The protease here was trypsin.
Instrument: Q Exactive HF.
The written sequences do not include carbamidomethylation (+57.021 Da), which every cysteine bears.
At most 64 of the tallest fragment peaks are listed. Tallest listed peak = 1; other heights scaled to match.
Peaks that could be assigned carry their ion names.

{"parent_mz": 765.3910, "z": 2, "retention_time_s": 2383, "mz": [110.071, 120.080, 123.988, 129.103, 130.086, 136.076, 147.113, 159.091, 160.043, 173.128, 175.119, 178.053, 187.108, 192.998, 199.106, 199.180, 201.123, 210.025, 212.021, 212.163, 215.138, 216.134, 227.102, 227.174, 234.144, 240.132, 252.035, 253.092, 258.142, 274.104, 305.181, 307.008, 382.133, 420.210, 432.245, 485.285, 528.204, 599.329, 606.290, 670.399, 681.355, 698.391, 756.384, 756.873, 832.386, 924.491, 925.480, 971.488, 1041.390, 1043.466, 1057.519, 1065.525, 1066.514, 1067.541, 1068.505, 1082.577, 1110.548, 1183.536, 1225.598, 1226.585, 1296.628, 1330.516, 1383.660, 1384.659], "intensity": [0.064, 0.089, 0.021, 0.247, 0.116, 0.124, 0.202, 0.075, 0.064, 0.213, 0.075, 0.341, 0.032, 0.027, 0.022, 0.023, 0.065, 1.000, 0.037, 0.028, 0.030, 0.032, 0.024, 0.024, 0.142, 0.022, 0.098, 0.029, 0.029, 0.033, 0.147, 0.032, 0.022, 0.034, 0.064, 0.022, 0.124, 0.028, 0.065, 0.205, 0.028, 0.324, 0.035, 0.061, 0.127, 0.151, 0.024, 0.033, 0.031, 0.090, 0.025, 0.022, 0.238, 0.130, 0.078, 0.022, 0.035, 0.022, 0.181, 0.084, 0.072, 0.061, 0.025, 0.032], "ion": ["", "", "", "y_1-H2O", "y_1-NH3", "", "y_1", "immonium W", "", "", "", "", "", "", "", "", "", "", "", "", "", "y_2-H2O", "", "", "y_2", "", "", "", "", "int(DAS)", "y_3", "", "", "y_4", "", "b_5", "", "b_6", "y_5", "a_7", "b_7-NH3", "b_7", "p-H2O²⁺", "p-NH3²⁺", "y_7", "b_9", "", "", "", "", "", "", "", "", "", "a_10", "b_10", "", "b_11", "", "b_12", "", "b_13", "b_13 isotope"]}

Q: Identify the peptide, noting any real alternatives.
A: {"RGTAVNVPEWDASK": 0.99}

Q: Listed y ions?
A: y1, y2, y3, y4, y5 and y7.

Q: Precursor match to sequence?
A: By calculation the m/z is 765.3890, which means an error of +2.6 ppm.

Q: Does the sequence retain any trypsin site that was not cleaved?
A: n = 1; after R1.

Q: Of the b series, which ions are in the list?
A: b5, b6, b7, b9, b10, b11, b12 and b13.